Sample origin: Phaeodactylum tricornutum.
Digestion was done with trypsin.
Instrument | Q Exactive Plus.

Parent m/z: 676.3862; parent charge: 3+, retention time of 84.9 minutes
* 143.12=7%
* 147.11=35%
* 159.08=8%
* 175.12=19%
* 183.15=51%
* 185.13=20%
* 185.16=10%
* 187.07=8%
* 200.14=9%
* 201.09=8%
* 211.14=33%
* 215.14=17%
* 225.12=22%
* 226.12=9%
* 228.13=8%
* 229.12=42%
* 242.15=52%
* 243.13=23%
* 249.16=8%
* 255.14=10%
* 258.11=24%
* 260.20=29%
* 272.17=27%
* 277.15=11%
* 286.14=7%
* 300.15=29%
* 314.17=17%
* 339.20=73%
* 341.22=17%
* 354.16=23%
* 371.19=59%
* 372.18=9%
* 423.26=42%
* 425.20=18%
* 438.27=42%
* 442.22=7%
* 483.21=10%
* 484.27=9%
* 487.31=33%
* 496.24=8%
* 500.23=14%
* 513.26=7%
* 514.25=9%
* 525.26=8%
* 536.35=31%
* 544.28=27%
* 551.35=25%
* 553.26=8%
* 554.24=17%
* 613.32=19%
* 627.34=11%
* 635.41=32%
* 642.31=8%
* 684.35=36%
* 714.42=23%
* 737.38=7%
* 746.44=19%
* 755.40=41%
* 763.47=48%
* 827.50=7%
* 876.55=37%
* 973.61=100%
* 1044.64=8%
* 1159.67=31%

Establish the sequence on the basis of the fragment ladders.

In neutral form, the 3+ precursor at m/z 676.3862 has a mass of 2026.137 Da.

From the C-terminus, the y series, with water plus one proton (19.018) as its origin:
y1 147.11: +128.09 = K
y2 260.20: +113.09 = L/I
y3 423.26: +163.06 = Y
y4 536.35: +113.09 = L/I
y5 635.41: +99.06 = V
y6 763.47: +128.06 = Q
y7 876.55: +113.08 = L/I
y8 973.61: +97.06 = P
y9 1044.64: +71.03 = A
y10 1159.67: +115.03 = D
From the final y ion to the whole peptide (MH+): 867.47 = an open gap

Reading from the N-terminal end, the b series starts at a proton (1.007):
b2 242.15: +241.14 = a gap consistent with L/I + Q
b3 371.19: +129.04 = E
b4 484.27: +113.08 = L/I
b5 613.32: +129.05 = E
b6 684.35: +71.03 = A
b7 755.40: +71.05 = A

Between the cleavages of b 755.40 and y 1159.67, by the precursor mass: 113.08 = L/I

From these steps alone: {241.14}ELEAALDAPLQVLYLK. L is written for L/I.

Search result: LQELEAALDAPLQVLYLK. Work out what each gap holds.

241.14: LQ, 241.143 by calculation
Its calculated mass is 2026.135 Da, and the precursor gives 2026.137.

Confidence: very strong, 99%
Fragment annotation:
y1	147.11
internal DA-CO	159.08
internal PL-CO	183.15
internal AL	185.13
internal DA	187.07
internal QV-CO	200.14
internal EA	201.09
internal PL	211.14
internal EL-CO	215.14
b2-NH3	225.12
internal QV	228.13
internal LD	229.12
b2	242.15
internal EL	243.13
internal LY-CO	249.16
internal QE	258.11
y2	260.20
internal LY	277.15
internal ALD	300.15
internal LEA	314.17
internal PLQ	339.20
internal LQV	341.22
b3-NH3	354.16
b3	371.19
y3	423.26
internal PLQV	438.27
b4	484.27
y8 2+	487.31
internal QELE	500.23
y4	536.35
internal PLQVL	551.35
b5	613.32
y5	635.41
b6	684.35
internal PLQVLY	714.42
b7-H2O	737.38
y6-NH3	746.44
b7	755.40
y6	763.47
y7	876.55
y8	973.61
y9	1044.64
y10	1159.67